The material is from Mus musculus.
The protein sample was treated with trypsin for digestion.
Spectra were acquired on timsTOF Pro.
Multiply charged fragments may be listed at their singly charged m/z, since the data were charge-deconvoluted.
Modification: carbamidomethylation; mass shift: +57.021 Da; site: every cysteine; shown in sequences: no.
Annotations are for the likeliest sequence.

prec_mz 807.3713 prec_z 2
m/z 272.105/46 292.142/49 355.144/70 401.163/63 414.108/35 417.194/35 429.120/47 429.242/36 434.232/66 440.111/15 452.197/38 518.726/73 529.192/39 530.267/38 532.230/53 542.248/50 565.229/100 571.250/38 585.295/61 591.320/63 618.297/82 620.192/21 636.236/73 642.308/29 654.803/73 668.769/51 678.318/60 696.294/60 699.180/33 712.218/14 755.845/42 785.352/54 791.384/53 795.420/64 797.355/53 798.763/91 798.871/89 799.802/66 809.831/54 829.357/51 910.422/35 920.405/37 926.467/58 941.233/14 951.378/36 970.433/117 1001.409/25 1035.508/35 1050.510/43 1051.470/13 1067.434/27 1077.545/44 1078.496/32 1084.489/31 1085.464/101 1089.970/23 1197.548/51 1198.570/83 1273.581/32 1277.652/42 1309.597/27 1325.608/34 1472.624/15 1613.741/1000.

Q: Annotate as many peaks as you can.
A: 272.105 [b2-NH3]; 417.194 [b3]; 530.267 [b4]; 565.229 [y5]; 654.803 [y11-NH3++]; 678.318 [y6]; 798.871 [parent-NH3++]; 970.433 [y8]; 1067.434 [y9-NH3]; 1084.489 [y9]; 1197.548 [y10]; 1325.608 [y11]; 1613.741 [parent]

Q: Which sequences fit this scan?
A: KCQLNYELNCSGK (prob. 0.99)

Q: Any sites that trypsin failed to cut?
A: 1; cleavage was missed after K1.

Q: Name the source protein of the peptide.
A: Cilia- and flagella-associated protein 70 (Cfap70, D3YVL2), residues 552 to 564.